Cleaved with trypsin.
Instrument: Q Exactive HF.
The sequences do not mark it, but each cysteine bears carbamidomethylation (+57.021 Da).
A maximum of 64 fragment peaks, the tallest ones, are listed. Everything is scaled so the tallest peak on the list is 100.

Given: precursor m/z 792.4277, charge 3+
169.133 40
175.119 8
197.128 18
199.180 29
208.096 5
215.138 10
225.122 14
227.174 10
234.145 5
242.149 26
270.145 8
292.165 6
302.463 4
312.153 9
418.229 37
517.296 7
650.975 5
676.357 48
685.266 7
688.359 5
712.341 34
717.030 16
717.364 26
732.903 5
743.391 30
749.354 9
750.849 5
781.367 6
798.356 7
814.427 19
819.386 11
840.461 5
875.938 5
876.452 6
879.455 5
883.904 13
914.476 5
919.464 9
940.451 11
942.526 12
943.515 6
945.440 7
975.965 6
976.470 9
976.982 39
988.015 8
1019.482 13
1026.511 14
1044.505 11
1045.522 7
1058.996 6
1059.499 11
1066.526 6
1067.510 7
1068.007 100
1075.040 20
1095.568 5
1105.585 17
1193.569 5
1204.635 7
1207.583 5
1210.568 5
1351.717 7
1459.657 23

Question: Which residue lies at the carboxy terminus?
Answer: Lysine, written K.

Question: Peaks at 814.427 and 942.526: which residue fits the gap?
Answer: With a residue mass of 128.095, lysine (K) matches the gap of 128.099.

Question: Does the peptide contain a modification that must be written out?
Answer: No, none.

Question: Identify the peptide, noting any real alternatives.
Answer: LIPVDSGNDLFVYKAPEVPSSK
Conf.: 0.90

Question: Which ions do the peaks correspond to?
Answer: 199.180 a2; 227.174 b2; 234.145 y2; 312.153 internal-PVD; 418.229 y4; 517.296 y5; 676.357 y12^2; 717.030 y20^3; 717.364 y20^3 13C; 732.903 y13^2; 743.391 y7; 814.427 y8; 919.464 y17^2; 942.526 y9; 976.982 y18^2; 1026.511 y19^2; 1066.526 y20-NH3^2; 1075.040 y20^2; 1105.585 y10; 1351.717 y12